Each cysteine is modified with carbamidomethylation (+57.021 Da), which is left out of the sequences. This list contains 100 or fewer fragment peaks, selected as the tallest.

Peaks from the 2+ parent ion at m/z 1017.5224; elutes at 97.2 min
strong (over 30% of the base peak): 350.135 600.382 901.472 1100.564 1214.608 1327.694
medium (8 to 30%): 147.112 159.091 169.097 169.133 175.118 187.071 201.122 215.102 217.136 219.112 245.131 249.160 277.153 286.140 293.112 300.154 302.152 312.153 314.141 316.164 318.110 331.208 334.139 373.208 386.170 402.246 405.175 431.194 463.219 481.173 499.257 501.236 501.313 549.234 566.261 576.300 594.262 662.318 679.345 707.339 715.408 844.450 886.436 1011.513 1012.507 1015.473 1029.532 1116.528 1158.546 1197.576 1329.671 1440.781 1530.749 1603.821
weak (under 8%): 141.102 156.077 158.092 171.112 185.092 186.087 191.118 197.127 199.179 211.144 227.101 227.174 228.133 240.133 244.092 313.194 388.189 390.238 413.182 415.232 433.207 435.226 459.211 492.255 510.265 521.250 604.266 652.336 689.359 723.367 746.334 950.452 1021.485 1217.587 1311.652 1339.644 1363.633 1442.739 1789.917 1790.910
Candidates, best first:
1) LM(ox)GEFLINAQGEDVVAGVR (confidence 99%)
Matched intensity: 51% | Cleavages seen: 13 of 18 | Neutral mass: 2033.030 Da | Residues whose order the peaks leave open: L1-F5, G17-V18
Annotated peaks: 158.092 -> y1-NH3, 171.112 -> internal VA, 175.118 -> y1, 186.087 -> internal NA, 187.071 -> internal GE, 197.127 -> b2-CH4SO, 199.179 -> internal LI-CO, 215.102 -> internal DV, 227.174 -> internal LI, 228.133 -> internal IN, 331.208 -> y3, 334.139 -> internal GEF, 402.246 -> y4, 481.173 -> internal M(ox)GEF, 501.313 -> y5, 566.261 -> a5, 594.262 -> b5, 600.382 -> y6, 679.345 -> a6, 707.339 -> b6, 715.408 -> y7, 844.450 -> y8, 901.472 -> y9, 1011.513 -> y10-H2O, 1012.507 -> y10-NH3, 1029.532 -> y10, 1100.564 -> y11, 1116.528 -> b10-NH3, 1197.576 -> y12-NH3, 1214.608 -> y12, 1327.694 -> y13, 1440.781 -> y14

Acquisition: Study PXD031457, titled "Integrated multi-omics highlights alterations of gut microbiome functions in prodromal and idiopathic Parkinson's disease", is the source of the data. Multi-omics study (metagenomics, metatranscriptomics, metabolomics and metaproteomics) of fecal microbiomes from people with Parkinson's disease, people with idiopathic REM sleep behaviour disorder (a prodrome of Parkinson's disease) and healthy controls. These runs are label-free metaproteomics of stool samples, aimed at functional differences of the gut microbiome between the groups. Experimental condition: organism: human gut metagenome; material: feces. Digest: trypsin. Instrument = Q Exactive HF.